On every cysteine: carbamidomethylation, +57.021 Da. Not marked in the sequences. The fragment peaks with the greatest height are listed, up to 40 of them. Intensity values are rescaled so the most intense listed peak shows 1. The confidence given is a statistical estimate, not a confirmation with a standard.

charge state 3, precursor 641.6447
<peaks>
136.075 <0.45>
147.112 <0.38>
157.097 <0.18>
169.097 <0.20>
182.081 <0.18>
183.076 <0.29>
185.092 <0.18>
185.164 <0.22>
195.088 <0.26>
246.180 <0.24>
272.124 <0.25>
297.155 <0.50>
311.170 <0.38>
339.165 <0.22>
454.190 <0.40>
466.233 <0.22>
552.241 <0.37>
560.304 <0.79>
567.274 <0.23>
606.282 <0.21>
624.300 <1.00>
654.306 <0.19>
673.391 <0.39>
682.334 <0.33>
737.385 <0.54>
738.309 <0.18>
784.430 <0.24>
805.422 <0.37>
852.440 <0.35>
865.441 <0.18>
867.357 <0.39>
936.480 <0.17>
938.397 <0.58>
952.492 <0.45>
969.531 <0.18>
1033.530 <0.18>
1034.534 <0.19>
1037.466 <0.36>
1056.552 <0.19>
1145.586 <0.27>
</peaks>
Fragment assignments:
y1: 147.112
b2-H2O: 183.076
int. GVD: 272.124
int. PAQ: 297.155
b4-H2O: 339.165
b5-H2O: 454.190
y4: 466.233
y6-CH4SO: 560.304
y5: 567.274
y6: 624.300
b7-H2O: 654.306
y7: 737.385
y8: 865.441
y9: 936.480
y10-CH4SO: 969.531
y10: 1033.530
y10 M+1: 1034.534
Suggested sequence: EAGVDVTMSPAQLGTTM[Oxidation]AK
Estimated probability: 90%
Could also be: none found
Mods: oxidation on M17
Molecular formula: C79H135N21O30S2
Calculated monoisotopic mass: 1921.9125 Da
Matched intensity: 46%
Bonds covered: 8 of 18
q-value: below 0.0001
From protein: Succinate--CoA ligase [ADP/GDP-forming] subunit alpha, mitochondrial (MEDL_16659, A0A8S3R089)
Protein positions: 300-318
Species: Mytilus edulis
Neutral mass: 1921.912 Da
Order not shown by the fragments: E1-S9, T16-A18

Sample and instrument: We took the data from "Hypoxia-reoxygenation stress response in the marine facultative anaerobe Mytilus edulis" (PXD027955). The biological material was derived from Mytilus edulis. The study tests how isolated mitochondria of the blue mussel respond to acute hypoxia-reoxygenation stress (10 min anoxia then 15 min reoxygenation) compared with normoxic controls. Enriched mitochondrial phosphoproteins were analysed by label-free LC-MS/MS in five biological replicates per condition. Recorded for this sample: material: digestive gland mitochondria; extract: phosphoprotein enrichment; treatment: normoxic control. Proteins were digested with trypsin. Spectra from Q Exactive.